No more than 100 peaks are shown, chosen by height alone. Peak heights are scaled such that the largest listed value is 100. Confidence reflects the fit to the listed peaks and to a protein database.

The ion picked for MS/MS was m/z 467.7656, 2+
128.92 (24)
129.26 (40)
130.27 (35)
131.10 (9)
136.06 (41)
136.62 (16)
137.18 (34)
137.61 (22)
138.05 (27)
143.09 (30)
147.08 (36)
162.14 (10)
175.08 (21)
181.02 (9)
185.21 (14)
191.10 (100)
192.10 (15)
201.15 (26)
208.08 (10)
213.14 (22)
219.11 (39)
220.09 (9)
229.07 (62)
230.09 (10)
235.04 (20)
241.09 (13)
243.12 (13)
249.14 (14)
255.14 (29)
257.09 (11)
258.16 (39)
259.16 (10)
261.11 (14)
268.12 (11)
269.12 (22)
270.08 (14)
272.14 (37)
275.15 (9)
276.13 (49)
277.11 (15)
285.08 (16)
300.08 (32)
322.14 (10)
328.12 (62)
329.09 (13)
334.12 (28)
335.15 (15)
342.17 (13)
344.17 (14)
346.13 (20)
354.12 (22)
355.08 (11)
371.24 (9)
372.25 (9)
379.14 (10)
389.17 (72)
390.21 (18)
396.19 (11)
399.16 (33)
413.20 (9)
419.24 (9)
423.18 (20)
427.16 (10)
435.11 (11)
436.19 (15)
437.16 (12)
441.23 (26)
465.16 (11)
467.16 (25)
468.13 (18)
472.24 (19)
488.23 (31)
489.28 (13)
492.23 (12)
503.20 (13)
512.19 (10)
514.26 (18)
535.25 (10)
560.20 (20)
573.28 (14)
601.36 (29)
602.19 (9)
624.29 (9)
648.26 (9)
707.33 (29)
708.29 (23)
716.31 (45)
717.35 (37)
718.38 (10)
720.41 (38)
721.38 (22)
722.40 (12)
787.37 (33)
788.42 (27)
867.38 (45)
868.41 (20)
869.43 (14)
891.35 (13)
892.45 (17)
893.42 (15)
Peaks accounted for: a2 (191.10) | y3 (389.17) | y2 (276.13) | y6 (716.31) | b2 (219.11) | y1 (147.08) | y7 (787.37) | y4 (488.23) | y5 (601.36) | b3 (334.12) | y3+i (390.21) | y4+i (489.28) | y5+i (602.19)
Possible sequences: {"FADIVLEK": "99%"}
Theoretical neutral mass: 933.5171 Da
Bonds covered: 7 of 7
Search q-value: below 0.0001
Precursor neutral mass: 933.517 Da
Order not shown by the fragments: none

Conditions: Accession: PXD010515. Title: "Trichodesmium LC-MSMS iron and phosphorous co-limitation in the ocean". The sample under study is from Trichodesmium erythraeum IMS101. Sample conditions: strain: IMS101. The digestion used trypsin. Data acquired on Orbitrap Fusion. Expect fragment mass errors of up to 0.5 m/z.